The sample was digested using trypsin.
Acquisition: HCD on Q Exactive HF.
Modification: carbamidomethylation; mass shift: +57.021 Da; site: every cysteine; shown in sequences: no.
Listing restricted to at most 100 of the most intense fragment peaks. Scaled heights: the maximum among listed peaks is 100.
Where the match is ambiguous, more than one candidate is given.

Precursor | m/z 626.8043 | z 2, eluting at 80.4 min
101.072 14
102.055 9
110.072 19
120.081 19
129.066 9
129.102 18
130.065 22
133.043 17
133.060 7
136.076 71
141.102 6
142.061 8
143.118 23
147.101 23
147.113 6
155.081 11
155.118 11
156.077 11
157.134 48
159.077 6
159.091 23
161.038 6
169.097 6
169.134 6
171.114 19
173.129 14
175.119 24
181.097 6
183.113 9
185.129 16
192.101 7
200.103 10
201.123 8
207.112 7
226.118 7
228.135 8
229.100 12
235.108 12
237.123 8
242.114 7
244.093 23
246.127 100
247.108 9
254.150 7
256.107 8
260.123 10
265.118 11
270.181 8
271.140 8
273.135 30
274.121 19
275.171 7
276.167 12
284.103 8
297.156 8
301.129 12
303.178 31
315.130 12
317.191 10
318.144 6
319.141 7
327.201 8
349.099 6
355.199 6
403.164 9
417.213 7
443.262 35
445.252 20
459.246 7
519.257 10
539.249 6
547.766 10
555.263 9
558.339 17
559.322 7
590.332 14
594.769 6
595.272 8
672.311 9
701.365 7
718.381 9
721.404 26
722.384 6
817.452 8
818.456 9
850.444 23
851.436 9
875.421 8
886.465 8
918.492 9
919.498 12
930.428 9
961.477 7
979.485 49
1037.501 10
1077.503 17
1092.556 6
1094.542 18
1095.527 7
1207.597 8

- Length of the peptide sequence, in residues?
  Peptide length = 10 residues.

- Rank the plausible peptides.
  CLEEYLQAAR (almost certain, 99%)

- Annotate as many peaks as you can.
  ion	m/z
y1	175.119
y3	317.191
y4	445.252
y5	558.339
y6	721.404
y7	850.444
y8	979.485
y9	1092.556
b2	274.121
b3	403.164
y7-NH3++	417.213
y8-H2O	961.477
b2-H2O	256.107
a1	133.043
a2	246.127
QAA internal	271.140
imm Q	101.072
imm E	102.055
imm Y	136.076
Apparently also in the isolation window: VAYTVQFPAGAK (2+, m/z 626.34): y1 147.113, b2 171.114, y3 275.171, y5 443.262, y6 590.332, y8 817.452